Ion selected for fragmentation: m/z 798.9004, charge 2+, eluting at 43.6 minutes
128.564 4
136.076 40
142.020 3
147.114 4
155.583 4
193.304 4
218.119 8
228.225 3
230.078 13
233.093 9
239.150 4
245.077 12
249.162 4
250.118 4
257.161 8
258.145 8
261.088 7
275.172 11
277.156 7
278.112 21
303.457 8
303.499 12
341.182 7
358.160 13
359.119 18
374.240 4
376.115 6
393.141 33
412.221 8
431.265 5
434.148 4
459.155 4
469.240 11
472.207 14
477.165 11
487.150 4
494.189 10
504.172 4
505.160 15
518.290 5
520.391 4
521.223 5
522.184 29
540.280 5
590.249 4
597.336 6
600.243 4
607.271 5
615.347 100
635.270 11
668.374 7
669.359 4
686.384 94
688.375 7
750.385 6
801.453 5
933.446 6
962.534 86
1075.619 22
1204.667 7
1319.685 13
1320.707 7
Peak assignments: y1 (147.114) | y2 (275.172) | y3 (374.240) | y4 (431.265) | y5 (518.290) | y6 (615.347) | y7 (686.384) | y9 (962.534) | y10 (1075.619) | y11 (1204.667) | y12 (1319.685) | b2 (278.112) | b3 (393.141) | b4 (522.184) | b5 (635.270) | y2-H2O (257.161) | y2-NH3 (258.145) | y6-H2O (597.336) | y7-H2O (668.374) | y7-NH3 (669.359) | b2-NH3 (261.088) | b3-NH3 (376.115) | b4-H2O (504.172) | b4-NH3 (505.160) | a2 (250.118) | a4 (494.189) | a5 (607.271) | int. ND (230.078) | int. DE (245.077) | int. IY-CO (249.162) | int. IY (277.156) | int. PSGV (341.182) | int. DEI (358.160) | int. NDE (359.119) | int. PSGVQ (469.240) | int. NDEI (472.207) | int. DEIY (521.223) | Y immonium (136.076)
Interpretation: YNDEIYIAPSGVQK
Certainty: confident, 99%
Not ruled out: n/a
Elemental formula: C72H109N17O24 | Theoretical neutral mass: 1595.7831 Da | Explained intensity: 83% | Bonds covered: 11 of 13 | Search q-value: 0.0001 | Protein: Probable methylthioribulose-1-phosphate dehydratase (CG11134, Q9VY93) | Position in protein: 42-55 | Species: Drosophila melanogaster | Order taken from the database: Y1-N2, Y6-I7

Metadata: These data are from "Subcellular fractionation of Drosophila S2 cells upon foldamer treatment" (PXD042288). The analysed material came from Drosophila melanogaster. The sample: material: cultured cells; medium: Schneider's Drosophila medium; time: 48 h. Digestion enzyme: trypsin. Tandem mass spectra were obtained on Q Exactive HF by means of HCD fragmentation.